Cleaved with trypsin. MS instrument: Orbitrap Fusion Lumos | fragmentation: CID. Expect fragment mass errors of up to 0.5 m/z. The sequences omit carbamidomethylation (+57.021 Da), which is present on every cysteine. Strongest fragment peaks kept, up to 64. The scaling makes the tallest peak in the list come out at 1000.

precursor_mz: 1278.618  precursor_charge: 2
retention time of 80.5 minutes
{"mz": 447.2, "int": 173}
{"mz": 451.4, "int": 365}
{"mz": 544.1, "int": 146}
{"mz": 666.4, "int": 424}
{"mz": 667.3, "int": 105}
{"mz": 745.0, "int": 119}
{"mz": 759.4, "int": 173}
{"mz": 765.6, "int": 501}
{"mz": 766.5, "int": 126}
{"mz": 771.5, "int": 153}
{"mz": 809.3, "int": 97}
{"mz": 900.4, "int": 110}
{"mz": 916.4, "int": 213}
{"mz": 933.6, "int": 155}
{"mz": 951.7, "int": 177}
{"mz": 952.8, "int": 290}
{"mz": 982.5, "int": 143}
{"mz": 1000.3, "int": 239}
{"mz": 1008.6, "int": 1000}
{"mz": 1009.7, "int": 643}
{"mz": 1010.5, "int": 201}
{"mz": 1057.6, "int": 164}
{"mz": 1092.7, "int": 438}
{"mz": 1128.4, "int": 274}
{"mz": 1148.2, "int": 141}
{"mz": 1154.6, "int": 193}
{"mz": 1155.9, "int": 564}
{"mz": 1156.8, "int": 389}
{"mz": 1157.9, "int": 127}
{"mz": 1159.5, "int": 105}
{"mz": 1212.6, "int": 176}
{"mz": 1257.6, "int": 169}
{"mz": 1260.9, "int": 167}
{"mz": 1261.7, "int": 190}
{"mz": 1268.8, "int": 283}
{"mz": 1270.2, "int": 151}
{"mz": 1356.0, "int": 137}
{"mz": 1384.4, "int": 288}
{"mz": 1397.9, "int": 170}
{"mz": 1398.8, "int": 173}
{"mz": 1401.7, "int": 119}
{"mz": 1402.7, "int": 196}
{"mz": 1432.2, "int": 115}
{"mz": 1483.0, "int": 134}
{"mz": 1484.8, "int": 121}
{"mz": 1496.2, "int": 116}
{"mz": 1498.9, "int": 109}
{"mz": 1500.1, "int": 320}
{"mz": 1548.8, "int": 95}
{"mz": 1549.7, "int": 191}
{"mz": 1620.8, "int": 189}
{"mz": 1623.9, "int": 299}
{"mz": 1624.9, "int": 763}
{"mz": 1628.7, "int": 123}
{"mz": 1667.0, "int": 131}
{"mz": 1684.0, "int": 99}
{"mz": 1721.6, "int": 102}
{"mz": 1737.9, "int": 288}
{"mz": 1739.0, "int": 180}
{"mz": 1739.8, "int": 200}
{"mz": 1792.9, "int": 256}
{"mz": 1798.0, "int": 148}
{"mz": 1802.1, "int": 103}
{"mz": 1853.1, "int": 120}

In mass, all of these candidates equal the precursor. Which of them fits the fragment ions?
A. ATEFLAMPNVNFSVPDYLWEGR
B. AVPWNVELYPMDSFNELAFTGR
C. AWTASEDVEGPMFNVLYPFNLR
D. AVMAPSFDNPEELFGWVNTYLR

Option D. b and y ions matched to peaks: 3 for A, 2 for B, 1 for C and 18 for D.

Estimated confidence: firm
Peak assignments:
y8+: 1008.6
y8+ iso1: 1009.7
y9+: 1155.9
y6+: 765.6
y18++: 1092.7
y5+: 666.4
y9+ iso1: 1156.8
y3+: 451.4
y13+: 1623.9
y14+: 1737.9
y10+: 1268.8
y19++: 1128.4
b9-NH3+: 916.4
y14+ iso1: 1739.0
y7+: 951.7
y11+ iso1: 1398.8
y11+: 1397.9
b9+ or y7-H2O+: 933.6
y6+ iso1: 766.5
y15+: 1853.1
b13+: 1401.7
y5+ iso1: 667.3
b11+: 1159.5
b14+: 1548.8